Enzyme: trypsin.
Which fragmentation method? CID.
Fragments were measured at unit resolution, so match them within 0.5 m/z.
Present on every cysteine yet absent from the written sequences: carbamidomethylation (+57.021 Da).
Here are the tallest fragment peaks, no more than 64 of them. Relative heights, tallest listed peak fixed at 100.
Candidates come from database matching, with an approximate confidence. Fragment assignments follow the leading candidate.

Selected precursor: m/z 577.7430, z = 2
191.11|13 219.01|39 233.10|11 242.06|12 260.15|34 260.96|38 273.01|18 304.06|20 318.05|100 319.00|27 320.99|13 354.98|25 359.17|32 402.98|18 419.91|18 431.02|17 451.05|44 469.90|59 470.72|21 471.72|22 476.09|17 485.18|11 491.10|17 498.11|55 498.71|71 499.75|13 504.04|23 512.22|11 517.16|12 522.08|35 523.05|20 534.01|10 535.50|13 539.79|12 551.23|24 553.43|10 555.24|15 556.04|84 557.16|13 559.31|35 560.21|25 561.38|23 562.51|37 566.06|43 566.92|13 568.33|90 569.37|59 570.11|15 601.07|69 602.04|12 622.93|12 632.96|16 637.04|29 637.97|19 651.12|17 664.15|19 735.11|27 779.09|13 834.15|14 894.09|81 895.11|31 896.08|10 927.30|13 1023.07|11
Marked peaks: 233.10 is a_2 | 260.96 is b_2 | 304.06 is y_2 | 451.05 is y_3 | 504.04 is b_4 | 512.22 is y_8 2+ | 522.08 is y_4 | 568.33 is precursor-H2O 2+ | 632.96 is b_5 | 651.12 is y_5 | 779.09 is y_6 | 834.15 is b_7-NH3 | 894.09 is y_7 | 895.11 is y_7 M+1
Peptide candidates: {"MEDQEAFER": "99%"}
Modified residues: none | Chemical formula: C47H71N13O19S | Calculated mass: 1153.4710 Da | Precursor error: +0.4 ppm | Backbone bonds with an ion: 7 of 8 | Residues the ladder does not order: E8-R9